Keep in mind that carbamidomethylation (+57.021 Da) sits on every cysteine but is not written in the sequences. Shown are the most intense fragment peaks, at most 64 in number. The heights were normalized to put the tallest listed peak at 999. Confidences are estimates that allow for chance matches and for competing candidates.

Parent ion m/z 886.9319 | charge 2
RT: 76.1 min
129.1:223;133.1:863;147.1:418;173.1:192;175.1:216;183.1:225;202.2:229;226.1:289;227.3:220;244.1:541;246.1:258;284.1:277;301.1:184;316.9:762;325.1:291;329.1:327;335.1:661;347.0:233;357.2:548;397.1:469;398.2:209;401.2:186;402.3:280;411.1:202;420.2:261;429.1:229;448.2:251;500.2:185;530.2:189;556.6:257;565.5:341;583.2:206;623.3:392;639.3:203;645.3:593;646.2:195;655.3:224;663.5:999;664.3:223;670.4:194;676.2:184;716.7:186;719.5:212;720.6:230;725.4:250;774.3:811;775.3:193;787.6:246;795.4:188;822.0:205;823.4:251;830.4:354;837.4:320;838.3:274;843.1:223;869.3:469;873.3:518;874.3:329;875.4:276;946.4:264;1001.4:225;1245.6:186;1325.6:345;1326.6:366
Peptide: SSCLPVQQVENEGVAR (firm)
Modified residues: only the fixed ones
Chemical formula: C72H121N23O27S
Share of listed intensity explained: 38%
Cleavages seen: 9 of 15
Species: Mus musculus
Assignments: y12 2+ at 663.5; y7 at 774.3; b3-H2O at 316.9; b3 at 335.1; y6 at 645.3; y8 at 873.3; a2 at 147.1; y12 at 1325.6; y10 2+ at 565.5; y8 isotope at 874.3; y4 at 402.3; a4 at 420.2; y2 at 246.1; b4 at 448.2; y9 at 1001.4; y1 or b2 at 175.1; y6 isotope at 646.2; y7 isotope at 775.3

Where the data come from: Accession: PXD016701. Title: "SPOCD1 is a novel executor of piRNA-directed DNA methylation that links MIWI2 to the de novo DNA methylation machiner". The sample was taken from Mus musculus. Proteins were digested with trypsin. The measurements used Orbitrap Fusion Lumos as the mass spectrometer and HCD for fragmentation. Fragment tolerance: 0.5 m/z.